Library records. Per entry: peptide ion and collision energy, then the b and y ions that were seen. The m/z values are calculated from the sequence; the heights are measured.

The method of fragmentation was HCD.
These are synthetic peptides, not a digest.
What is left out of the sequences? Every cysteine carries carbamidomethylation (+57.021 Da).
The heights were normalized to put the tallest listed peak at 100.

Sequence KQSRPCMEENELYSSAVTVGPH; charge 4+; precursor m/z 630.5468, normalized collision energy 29
156.077, 51 <y1>
253.130, 9 <y2>
253.131, 9 <b6^3+>
310.151, 14 <y3>
409.219, 7 <y4>
444.713, 1 <b7^2+>
463.868, 2 <b11^3+>
500.294, 1 <b4>
509.234, 1 <b8^2+>
510.267, 15 <y5>
573.755, 4 <b9^2+>
584.927, 1 <b14^3+>
609.336, 12 <y6>
630.777, 100 <b10^2+>
680.373, 8 <y7>
695.298, 45 <b11^2+>
704.323, 1 <b18^3+>
751.840, 37 <b12^2+>
767.405, 9 <y8>
833.372, 5 <b13^2+>
854.437, 11 <y9>
955.922, 3 <b16^2+>
1017.500, 4 <y10>

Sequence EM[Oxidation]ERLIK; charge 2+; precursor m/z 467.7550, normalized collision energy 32
147.113, 100 <y1>
260.197, 15 <y2>
529.382, 7 <y4>
562.229, 7 <b4>
658.425, 14 <y5>
675.313, 21 <b5>
788.397, 24 <b6>

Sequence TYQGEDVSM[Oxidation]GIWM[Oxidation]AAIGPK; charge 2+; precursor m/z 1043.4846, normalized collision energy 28
244.166, 10 <y2>
265.118, 7 <b2>
301.187, 77 <y3>
393.177, 18 <b3>
414.271, 19 <y4>
450.198, 6 <b4>
485.308, 6 <y5>
556.345, 22 <y6>
579.241, 9 <b5>
694.268, 11 <b6>
703.381, 23 <y7>
793.336, 26 <b7>
847.400, 8 <y16^2+>
889.460, 74 <y8>
911.429, 34 <y17^2+>
1059.566, 69 <y10>
1197.509, 9 <b11>
1206.601, 27 <y11>
1293.633, 100 <y12>
1507.728, 19 <y14>

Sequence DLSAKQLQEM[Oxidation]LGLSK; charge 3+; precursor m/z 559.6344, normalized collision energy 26
147.113, 2 <y1>
229.118, 19 <b2>
234.145, 5 <y2>
316.150, 3 <b3>
322.174, 1 <b6^2+>
332.689, 1 <y6^2+>
347.229, 1 <y3>
378.716, 1 <b7^2+>
387.187, 1 <b4>
397.210, 1 <y7^2+>
404.250, 6 <y4>
442.745, 1 <b8^2+>
461.239, 1 <y8^2+>
507.267, 1 <b9^2+>
515.282, 1 <b5>
517.334, 5 <y5>
517.781, 1 <y9^2+>
580.784, 1 <b10^2+>
581.810, 1 <y10^2+>
643.341, 4 <b6>
645.858, 8 <y11^2+>
664.370, 5 <y6>
681.376, 12 <y12^2+>
724.893, 100 <y13^2+>
756.425, 3 <b7>
781.435, 1 <y14^2+>
793.412, 12 <y7>
884.484, 1 <b8>
921.471, 4 <y8>
1013.526, 1 <b9>
1034.555, 3 <y9>
1160.562, 1 <b10>
1162.614, 3 <y10>

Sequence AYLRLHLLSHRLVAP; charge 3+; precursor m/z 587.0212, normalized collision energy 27
116.071, 100 <y1>
187.108, 25 <y2>
377.722, 26 <b6^2+>
390.230, 13 <y7^2+>
434.264, 55 <b7^2+>
490.806, 16 <b8^2+>
754.436, 34 <b6>
762.978, 18 <y13^2+>
779.452, 34 <y7>
786.978, 37 <b13^2+>
822.496, 85 <b14^2+>
892.536, 19 <y8>